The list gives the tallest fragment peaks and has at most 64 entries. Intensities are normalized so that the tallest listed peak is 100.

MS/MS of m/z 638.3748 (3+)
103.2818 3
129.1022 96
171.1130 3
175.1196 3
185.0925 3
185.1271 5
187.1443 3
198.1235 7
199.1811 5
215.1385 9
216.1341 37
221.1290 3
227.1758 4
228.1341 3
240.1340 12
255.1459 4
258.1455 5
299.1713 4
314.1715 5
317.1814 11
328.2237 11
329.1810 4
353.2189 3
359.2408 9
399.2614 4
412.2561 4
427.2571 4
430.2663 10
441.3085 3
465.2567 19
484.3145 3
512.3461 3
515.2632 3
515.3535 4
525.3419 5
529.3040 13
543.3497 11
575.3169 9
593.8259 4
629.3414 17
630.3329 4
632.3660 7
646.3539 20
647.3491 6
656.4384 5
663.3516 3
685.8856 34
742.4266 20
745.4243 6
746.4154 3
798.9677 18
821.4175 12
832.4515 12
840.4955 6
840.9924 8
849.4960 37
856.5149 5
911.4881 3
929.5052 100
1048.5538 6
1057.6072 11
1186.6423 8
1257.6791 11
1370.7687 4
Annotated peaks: 175.1196 y1, 359.2408 y3, 575.3169 y5, 646.3539 y6, 745.4243 y7, 832.4515 y8, 929.5052 y9, 465.2567 y9^2, 1057.6072 y10, 529.3040 y10^2, 1186.6423 y11, 593.8259 y11^2, 1257.6791 y12, 629.3414 y12^2, 1370.7687 y13, 685.8856 y13^2, 742.4266 y14^2, 798.9677 y15^2, 849.4960 y16^2, 216.1341 b2, 317.1814 b3, 430.2663 b4, 543.3497 b5, 656.4384 b6, 856.5149 b8, 911.4881 y9-H2O, 840.4955 y16-H2O^2, 198.1235 b2-H2O, 299.1713 b3-H2O, 412.2561 b4-H2O, 525.3419 b5-H2O, 515.3535 a5, 632.3660 parent-H2O^3, 171.1130 int(VA), 185.0925 int(PS), 185.1271 int(IA), 187.1443 int(TL-CO), 199.1811 int(LI-CO), 215.1385 int(TL), 227.1758 int(LI), 240.1340 int(EK-H2O), 258.1455 int(EK), 314.1715 int(IAE), 328.2237 int(TLI), 329.1810 int(AEK), 427.2571 int(IIAE), 441.3085 int(TLII), 840.9924 y16-H2O^2 13C
Candidate: SKTLIIAEKPSVATDLAR
Estimated probability: 0.99
Formula: C84H149N23O27 | Monoisotopic mass: 1912.0993 Da | Intensity explained: 78% | Bond coverage: 14 of 17 | Protein's organism: Akkermansia muciniphila | Neutral mass: 1912.103 Da | Residues whose order the peaks leave open: S1-K2, T14-D15, L16-A17

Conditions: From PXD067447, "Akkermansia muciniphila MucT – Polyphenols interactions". The sample under study is from Akkermansia muciniphila ATCC BAA-835. Proteolysis: trypsin. Fragmentation: HCD; instrument: Orbitrap Exploris 480.